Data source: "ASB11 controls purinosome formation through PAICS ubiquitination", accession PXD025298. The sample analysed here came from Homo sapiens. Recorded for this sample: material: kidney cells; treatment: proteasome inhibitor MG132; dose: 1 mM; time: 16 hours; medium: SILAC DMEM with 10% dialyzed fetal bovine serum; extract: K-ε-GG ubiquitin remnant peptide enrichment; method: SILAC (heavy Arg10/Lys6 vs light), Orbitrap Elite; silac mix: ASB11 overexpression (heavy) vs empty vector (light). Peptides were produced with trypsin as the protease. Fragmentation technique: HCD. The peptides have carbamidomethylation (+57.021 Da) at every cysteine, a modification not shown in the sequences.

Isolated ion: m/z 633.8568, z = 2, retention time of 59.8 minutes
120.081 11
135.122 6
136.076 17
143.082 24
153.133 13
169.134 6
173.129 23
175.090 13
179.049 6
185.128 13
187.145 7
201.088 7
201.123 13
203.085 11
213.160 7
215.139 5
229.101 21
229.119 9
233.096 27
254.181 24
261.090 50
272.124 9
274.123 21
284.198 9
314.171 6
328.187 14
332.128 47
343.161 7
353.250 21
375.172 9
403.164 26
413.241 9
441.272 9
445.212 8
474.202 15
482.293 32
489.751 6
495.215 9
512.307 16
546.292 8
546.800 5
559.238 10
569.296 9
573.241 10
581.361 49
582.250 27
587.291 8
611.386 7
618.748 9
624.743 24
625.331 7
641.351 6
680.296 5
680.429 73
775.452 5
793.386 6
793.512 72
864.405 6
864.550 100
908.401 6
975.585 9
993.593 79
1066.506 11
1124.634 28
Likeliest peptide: AAMEALVVEVTK[Label:13C(6)]
Probability: 0.99
Also possible: -
Modifications: a heavy SILAC label on K12; Precursor error: -0.5 ppm; Bonds covered: 10 of 11; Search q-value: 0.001; Protein match: ATP-dependent RNA helicase A (DHX9, Q08211); Location: 1105-1116; Species: Homo sapiens
Fragment annotation: 864.550 [y8], 993.593 [y9], 680.429 [y6], 793.512 [y7], 261.090 [internal ME], 581.361 [y5], 332.128 [internal AME], 482.293 [y4], 1124.634 [y10], 233.096 [internal ME-CO], 403.164 [b4], 143.082 [b2], 254.181 [y2], 173.129 [internal VT-CO], 274.123 [b3], 353.250 [y3], 474.202 [b5], 328.187 [internal VVE], 175.090 [internal AM-CO], 201.123 [internal VT], 185.128 [internal AL], 153.133 [y1], 203.085 [internal AM], 375.172 [a4], 229.119 [internal VE], 413.241 [internal EALV], 284.198 [internal ALV], 975.585 [y9-H2O], 441.272 [internal LVVE], 445.212 [internal MEAL], 587.291 [b6], 201.088 [internal EA], 213.160 [internal LV], 135.122 [y1-H2O], 314.171 [internal EAL]